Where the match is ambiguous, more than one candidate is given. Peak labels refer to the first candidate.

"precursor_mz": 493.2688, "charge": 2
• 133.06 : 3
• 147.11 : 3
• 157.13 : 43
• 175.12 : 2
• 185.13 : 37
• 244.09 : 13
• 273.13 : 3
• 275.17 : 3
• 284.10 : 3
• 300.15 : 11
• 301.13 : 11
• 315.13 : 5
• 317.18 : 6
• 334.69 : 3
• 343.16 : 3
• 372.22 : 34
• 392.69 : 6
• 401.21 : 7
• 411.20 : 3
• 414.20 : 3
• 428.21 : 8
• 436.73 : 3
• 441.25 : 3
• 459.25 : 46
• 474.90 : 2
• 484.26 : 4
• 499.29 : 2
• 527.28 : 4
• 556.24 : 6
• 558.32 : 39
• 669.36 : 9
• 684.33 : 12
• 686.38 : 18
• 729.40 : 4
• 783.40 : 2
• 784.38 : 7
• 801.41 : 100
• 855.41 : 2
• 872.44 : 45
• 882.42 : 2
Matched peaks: 147.11: y1; 157.13: a2; 185.13: b2; 244.09: DQ internal; 275.17: y3; 300.15: b3; 315.13: ADQ internal; 334.69: y7-H2O^2; 343.16: DQV internal; 372.22: y4; 392.69: y8-NH3^2; 401.21: y8^2; 414.20: ADQV internal; 428.21: b4; 436.73: y9^2; 441.25: y5-H2O; 459.25: y5; 484.26: precursor-H2O^2; 499.29: a5; 527.28: b5; 558.32: y6; 669.36: y7-NH3; 686.38: y7; 783.40: y8-H2O; 784.38: y8-NH3; 801.41: y8; 855.41: y9-NH3; 872.44: y9
Best match: LADQVSPGAK (high)
Modifications: none | Molecular formula: C42H72N12O15 | Calculated monoisotopic mass: 984.5240 Da | Bonds covered: 8 of 9 | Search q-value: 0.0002

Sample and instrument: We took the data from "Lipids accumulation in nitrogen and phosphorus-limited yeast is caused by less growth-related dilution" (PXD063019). The study covers Yarrowia lipolytica and Rhodotorula toruloides. The sample: strain: IFO0880; material: cells; method: label-free data-dependent acquisition, Orbitrap Fusion Lumos. The enzyme used for digestion was trypsin. Fragmentation was done with HCD.